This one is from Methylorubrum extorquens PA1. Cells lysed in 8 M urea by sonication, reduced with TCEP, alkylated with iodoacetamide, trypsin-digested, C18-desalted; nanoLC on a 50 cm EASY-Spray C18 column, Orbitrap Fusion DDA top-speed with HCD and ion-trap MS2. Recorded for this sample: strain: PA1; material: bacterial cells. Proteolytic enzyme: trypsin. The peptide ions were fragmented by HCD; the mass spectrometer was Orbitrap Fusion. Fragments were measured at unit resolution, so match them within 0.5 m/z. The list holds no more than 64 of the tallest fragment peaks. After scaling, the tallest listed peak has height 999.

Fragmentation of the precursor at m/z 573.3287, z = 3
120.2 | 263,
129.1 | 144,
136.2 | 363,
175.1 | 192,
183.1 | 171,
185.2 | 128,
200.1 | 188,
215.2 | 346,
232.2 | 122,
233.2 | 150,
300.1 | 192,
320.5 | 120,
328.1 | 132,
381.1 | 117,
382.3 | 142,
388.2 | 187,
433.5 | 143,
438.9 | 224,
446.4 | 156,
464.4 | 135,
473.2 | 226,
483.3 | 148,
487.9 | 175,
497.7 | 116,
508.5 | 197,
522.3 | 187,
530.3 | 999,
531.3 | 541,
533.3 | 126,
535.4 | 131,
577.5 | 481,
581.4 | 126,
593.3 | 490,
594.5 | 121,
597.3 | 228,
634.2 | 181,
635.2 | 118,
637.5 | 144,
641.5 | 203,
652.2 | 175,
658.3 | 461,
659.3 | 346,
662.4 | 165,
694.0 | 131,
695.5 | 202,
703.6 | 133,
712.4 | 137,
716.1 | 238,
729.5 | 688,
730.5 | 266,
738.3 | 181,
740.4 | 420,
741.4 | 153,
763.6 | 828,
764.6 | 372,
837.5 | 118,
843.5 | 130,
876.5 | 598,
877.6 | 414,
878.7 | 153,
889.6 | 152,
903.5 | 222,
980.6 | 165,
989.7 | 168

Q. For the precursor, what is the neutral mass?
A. Neutral mass: 1716.964 Da; formula: (m/z − 1.00728) × 3.

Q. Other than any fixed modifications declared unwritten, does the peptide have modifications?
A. No, none to report.

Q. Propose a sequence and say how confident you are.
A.
1. AHLAAIGELLAQGGAIGR (prob. 99%)

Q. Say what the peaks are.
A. 530.3 = y6, 763.6 = b8 or b17-H2O++, 729.5 = y8, 876.5 = b9, 577.5 = b6, 658.3 = y7, 877.6 = b9 iso1, 730.5 = y8 iso1, 473.2 = y5, 438.9 = b9++, 175.1 = y1, 634.2 = b7, 652.2 = b14++, 989.7 = b10, 446.4 = b5-H2O, 382.3 = b8++, 712.4 = y8-NH3, 464.4 = b5, 232.2 = y2

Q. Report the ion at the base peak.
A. The peak at m/z 530.3 is assigned to y6, which represents the last 6 residues (GGAIGR), charge 1+.

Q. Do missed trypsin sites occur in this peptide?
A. Count: 0.

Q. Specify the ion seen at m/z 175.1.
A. m/z 175.1 is assigned as y1, that is, the last residue (R), charge 1+.

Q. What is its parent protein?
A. YicC family protein (KEC54_11470, A0AAX3WPE8), residues 240 to 257.